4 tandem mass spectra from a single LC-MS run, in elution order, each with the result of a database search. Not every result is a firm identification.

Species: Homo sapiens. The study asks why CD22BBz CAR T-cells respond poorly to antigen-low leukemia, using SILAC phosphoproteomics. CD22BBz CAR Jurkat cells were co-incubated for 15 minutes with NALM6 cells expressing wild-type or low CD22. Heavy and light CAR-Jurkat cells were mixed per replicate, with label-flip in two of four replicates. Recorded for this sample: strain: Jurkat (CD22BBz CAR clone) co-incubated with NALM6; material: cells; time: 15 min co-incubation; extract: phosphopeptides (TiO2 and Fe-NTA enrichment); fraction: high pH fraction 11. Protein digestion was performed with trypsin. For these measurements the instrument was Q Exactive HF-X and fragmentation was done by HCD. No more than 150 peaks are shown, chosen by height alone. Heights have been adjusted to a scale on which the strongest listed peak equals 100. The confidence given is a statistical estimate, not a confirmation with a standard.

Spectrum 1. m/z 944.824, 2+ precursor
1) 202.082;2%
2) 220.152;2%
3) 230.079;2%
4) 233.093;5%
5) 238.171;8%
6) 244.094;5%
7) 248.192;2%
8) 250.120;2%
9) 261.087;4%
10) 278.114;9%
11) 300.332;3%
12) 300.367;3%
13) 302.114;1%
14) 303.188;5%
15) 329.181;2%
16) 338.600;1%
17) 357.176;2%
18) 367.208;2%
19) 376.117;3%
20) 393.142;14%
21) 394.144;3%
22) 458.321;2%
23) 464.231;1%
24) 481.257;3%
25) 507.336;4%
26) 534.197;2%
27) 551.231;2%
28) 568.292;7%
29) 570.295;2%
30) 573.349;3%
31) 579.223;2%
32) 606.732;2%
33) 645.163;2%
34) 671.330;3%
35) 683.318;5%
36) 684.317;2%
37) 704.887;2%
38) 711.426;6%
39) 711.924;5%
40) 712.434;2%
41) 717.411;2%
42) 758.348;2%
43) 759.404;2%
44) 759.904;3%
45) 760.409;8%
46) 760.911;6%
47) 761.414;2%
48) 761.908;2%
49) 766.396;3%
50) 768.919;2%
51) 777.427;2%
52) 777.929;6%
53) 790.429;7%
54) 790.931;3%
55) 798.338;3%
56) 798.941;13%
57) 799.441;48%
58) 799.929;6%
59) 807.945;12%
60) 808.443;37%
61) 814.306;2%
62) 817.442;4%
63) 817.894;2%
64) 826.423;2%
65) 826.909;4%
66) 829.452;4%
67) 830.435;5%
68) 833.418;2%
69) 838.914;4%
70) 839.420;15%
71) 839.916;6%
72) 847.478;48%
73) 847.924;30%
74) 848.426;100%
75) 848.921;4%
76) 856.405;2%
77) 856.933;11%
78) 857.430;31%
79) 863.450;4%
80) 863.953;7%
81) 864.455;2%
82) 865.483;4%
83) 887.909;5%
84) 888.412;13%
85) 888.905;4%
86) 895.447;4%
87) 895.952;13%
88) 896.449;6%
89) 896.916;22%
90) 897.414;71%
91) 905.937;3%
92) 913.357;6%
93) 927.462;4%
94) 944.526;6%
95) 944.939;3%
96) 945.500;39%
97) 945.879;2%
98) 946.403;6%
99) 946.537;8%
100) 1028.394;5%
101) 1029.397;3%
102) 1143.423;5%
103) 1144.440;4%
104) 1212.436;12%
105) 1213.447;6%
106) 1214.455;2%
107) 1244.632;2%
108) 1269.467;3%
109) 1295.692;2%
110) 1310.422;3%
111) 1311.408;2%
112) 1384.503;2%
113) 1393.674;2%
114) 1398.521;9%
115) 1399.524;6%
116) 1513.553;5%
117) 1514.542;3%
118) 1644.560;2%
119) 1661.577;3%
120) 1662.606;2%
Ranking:
1) YNDWS[+79.9663]DDDDDSNESK[+4.0251] | fairly confident
Bond coverage: 12 of 14
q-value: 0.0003
Source protein: Armadillo repeat-containing X-linked protein 3 (ARMCX3, Q9UH62)
Peak assignments:
238.171: y2 +SK[+4.0251]
367.208: y3 +E
481.257: y4 +N
568.292: y5 +S
683.318: y6 +D
798.338: y7 +D
913.357: y8 +D
1028.394: y9 +D
1143.423: y10 +D
1310.422: y11 +S[+79.9663]
278.114: b2 +YN
393.142: b3 +D
579.223: b4 +W
464.231: y4-NH3
1212.436: y11-H3PO4
606.732: y11-H3PO4++
1398.521: y12-H3PO4
1513.553: y13-H3PO4
814.306: y14-H3PO4++
261.087: b2-NH3
376.117: b3-NH3
250.120: a2
394.144: b3 M+1
684.317: y6 M+1
1029.397: y9 M+1
1213.447: y11-H3PO4 M+1
1214.455: y11-H3PO4 M+2
1399.524: y12-H3PO4 M+1

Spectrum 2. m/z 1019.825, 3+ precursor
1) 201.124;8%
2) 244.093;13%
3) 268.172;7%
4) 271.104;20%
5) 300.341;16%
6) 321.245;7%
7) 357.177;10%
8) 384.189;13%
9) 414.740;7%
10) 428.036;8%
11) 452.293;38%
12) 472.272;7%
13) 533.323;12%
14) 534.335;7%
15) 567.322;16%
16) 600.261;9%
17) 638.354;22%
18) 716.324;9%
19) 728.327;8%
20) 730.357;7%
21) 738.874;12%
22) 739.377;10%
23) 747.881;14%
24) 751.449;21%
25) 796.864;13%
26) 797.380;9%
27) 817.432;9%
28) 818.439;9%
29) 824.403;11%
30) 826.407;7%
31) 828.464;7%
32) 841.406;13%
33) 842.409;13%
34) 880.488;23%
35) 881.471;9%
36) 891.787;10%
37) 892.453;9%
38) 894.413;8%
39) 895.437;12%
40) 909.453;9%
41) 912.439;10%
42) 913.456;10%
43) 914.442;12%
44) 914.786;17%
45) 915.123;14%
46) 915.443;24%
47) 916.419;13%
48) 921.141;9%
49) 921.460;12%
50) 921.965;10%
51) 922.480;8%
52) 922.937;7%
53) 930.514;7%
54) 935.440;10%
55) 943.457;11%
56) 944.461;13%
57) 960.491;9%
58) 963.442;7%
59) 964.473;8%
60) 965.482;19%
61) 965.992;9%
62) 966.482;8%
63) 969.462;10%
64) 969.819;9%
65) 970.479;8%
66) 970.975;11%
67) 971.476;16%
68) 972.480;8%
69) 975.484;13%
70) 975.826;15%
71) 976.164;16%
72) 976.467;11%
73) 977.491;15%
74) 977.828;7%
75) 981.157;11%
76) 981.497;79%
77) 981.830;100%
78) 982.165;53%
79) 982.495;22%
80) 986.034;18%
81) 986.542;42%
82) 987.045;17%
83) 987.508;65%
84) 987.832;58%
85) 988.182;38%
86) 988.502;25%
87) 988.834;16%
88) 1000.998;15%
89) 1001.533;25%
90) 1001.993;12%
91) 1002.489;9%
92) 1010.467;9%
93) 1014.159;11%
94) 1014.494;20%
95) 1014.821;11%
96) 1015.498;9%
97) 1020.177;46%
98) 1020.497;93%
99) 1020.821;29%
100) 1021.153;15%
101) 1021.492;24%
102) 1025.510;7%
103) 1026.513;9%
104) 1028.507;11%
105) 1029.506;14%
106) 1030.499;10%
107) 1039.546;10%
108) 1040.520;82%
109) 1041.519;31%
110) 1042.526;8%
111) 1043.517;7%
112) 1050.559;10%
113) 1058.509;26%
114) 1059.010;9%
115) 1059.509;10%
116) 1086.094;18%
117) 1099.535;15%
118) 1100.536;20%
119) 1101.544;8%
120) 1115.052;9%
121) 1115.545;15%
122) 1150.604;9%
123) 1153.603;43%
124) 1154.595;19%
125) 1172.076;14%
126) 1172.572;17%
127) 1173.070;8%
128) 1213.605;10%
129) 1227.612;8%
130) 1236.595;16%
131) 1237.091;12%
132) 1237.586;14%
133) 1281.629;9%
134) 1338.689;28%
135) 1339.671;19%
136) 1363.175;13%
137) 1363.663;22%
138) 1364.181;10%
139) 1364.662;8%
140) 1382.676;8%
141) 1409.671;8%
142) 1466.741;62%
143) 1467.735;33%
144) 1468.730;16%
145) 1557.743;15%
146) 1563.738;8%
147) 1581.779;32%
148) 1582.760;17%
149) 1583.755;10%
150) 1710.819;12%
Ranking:
1) LSS[+79.9663]SK[+4.0251]ENLDASK[+4.0251]ENGAGQIC[+57.0215]ELADALSR[+6.0201] | tentative
2) LSSS[+79.9663]K[+4.0251]ENLDASK[+4.0251]ENGAGQIC[+57.0215]ELADALSR[+6.0201] | tentative
Localization is not certain.
Source protein: Ubiquitin carboxyl-terminal hydrolase 32 (USP32, Q8NFA0)
Peak assignments for the leading candidate:
268.172: y2 +SR[+6.0201]
452.293: y4 +AL
567.322: y5 +D
638.354: y6 +A
751.449: y7 +L
880.488: y8 +E
1040.520: y9 +C[+57.0215]
1153.603: y10 +I
1338.689: y12 +GQ
1466.741: y14 +GA
201.124: b2 +LS
716.324: b6
943.457: b8 +NL
1227.612: y23-NH3++
357.177: b4-H3PO4
960.491: b9-H3PO4
600.261: b11-NH3++
730.357: b13-H2O++
1014.159: precursor-NH3+++
1014.494: precursor-NH3+++ M+1
1014.821: precursor-NH3+++ M+2
1041.519: y9 M+1
1042.526: y9 M+2
1467.735: y14 M+1
1468.730: y14 M+2

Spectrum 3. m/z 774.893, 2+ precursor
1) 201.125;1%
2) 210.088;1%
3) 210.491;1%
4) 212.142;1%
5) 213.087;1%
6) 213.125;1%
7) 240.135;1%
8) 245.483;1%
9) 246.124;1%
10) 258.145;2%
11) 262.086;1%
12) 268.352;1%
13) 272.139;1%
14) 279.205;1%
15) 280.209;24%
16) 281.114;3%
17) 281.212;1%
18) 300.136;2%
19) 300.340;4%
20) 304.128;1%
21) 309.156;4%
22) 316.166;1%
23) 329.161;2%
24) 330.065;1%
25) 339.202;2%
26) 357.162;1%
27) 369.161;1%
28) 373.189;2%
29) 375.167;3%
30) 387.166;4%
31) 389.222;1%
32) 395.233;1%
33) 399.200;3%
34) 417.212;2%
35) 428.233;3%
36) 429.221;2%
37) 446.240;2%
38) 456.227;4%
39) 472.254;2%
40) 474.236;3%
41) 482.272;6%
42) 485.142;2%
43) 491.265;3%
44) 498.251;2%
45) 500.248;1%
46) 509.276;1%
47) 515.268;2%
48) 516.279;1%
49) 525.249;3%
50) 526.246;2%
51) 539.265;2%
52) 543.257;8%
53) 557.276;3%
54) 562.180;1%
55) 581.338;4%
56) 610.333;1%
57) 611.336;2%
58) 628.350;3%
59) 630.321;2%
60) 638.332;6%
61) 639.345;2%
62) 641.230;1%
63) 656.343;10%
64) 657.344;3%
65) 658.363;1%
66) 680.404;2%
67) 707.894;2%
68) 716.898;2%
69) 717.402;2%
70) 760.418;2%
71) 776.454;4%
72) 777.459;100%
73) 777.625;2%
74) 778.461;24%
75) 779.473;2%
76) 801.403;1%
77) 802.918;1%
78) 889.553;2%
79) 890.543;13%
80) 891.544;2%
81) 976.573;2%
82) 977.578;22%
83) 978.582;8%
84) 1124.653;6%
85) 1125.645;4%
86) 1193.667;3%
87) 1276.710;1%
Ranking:
1) VGTS[+79.9663]FSIPVVSDVR[+6.0201] | fairly confident
Bond coverage: 10 of 13
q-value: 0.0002
Source protein: Ribosomal RNA small subunit methyltransferase NEP1 (EMG1, Q92979)
Peak assignments:
280.209: y2 +VR[+6.0201]
395.233: y3 +D
482.272: y4 +S
581.338: y5 +V
680.404: y6 +V
777.459: y7 +P
890.543: y8 +I
977.578: y9 +S
1124.653: y10 +F
258.145: b3 +VGT
1193.667: y11-H3PO4
240.135: b3-H2O
474.236: b5-H3PO4
641.230: b6-H2O
201.125: internal-SI
281.212: y2 M+1
778.461: y7 M+1
891.544: y8 M+1
978.582: y9 M+1

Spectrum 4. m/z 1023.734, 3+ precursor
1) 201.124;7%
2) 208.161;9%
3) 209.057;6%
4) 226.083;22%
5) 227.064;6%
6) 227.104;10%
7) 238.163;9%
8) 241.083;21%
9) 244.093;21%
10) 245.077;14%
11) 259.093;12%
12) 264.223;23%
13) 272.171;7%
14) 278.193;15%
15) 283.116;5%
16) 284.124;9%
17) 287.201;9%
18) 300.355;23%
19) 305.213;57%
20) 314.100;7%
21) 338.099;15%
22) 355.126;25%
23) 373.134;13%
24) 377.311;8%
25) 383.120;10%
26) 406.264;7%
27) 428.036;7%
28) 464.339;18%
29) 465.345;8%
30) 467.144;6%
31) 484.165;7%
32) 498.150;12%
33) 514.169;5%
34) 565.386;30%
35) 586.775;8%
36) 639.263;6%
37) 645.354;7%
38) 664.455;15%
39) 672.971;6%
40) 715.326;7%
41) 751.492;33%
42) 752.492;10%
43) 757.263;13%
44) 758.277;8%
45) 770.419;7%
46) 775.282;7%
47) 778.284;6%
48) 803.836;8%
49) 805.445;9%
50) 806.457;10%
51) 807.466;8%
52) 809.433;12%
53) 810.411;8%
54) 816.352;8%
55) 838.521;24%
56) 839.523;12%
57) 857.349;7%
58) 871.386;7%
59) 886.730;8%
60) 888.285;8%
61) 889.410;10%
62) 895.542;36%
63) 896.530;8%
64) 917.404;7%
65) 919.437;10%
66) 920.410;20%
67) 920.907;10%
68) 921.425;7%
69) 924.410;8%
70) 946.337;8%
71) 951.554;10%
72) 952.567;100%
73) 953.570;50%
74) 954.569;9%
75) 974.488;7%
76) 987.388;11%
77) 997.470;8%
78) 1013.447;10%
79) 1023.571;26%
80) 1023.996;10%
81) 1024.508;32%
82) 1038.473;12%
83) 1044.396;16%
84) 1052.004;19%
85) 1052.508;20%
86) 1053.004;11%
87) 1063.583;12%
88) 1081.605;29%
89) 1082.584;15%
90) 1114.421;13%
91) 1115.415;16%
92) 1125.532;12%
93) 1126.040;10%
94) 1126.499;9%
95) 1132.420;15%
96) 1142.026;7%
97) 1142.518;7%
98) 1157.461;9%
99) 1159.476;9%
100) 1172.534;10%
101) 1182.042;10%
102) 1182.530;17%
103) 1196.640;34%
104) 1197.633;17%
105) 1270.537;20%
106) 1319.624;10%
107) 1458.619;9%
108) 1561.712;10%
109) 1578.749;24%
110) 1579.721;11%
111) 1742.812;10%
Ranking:
1) ENEEGDTGNWYS[+79.9663]S[+79.9663]DEDEGGSSVTSILK[+4.0251] | leaning
2) ENEEGDTGNWY[+79.9663]SS[+79.9663]DEDEGGSSVTSILK[+4.0251] | doubtful
3) ENEEGDTGNWY[+79.9663]S[+79.9663]SDEDEGGSSVTSILK[+4.0251] | doubtful
Localization is not certain.
Source protein: Zinc finger CCCH domain-containing protein 4 (ZC3H4, Q9UPT8)
Peak assignments for the leading candidate:
264.223: y2 +LK[+4.0251]
377.311: y3 +I
464.339: y4 +S
565.386: y5 +T
664.455: y6 +V
751.492: y7 +S
838.521: y8 +S
895.542: y9 +G
952.567: y10 +G
1081.605: y11 +E
1196.640: y12 +D
244.093: b2 +EN
373.134: b3 +E
775.282: b7
946.337: b9 +GN
1132.420: b10 +W
226.083: b2-H2O
227.064: b2-NH3
355.126: b3-H2O
484.165: b4-H2O
757.263: b7-H2O
201.124: internal-VT
241.083: internal-EE-H2O
245.077: internal-DE
259.093: internal-EE
465.345: y4 M+1
752.492: y7 M+1
839.523: y8 M+1
953.570: y10 M+1
954.569: y10 M+2
1197.633: y12 M+1